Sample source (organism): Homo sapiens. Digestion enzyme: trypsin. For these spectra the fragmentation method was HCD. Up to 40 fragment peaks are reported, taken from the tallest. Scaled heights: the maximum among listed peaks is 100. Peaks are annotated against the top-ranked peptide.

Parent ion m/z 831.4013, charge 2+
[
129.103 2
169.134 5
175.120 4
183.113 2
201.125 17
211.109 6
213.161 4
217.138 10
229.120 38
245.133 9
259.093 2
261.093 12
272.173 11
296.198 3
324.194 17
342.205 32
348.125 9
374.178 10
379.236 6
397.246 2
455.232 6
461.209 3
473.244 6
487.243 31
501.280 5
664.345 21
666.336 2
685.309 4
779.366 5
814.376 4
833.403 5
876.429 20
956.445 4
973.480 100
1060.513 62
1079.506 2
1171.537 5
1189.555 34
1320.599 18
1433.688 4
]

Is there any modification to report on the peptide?
Negative.

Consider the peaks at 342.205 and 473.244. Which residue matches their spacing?
With a residue mass of 131.040, methionine (M) matches the gap of 131.039.

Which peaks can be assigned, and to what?
175.120 is y1 +R; 272.173 is y2 +P; 501.280 is y5 +SAA; 664.345 is y6 +Y; 779.366 is y7 +D; 876.429 is y8 +P; 973.480 is y9 +P; 487.243 is y9^2+; 1060.513 is y10 +S; 1189.555 is y11 +E; 1320.599 is y12 +M; 1433.688 is y13 +L; 229.120 is b2 +EV; 342.205 is b3 +L; 473.244 is b4 +M; 956.445 is y9-NH3; 1171.537 is y11-H2O; 211.109 is b2-H2O; 324.194 is b3-H2O; 455.232 is b4-H2O; 201.125 is a2; 213.161 is VL internal; 217.138 is LM-CO internal; 245.133 is LM internal; 261.093 is ME internal; 348.125 is MES internal; 374.178 is LME internal; 461.209 is LMES internal

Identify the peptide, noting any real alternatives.
- EVLMESPPDYSAAPR - 99%

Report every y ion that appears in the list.
y1, y2, y5, y6, y7, y8, y9, y10, y11, y12 and y13.

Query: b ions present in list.
b2, b3 and b4.

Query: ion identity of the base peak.
The signal at m/z 973.480 is annotated y9: the last 9 residues (PPDYSAAPR), charge 1+.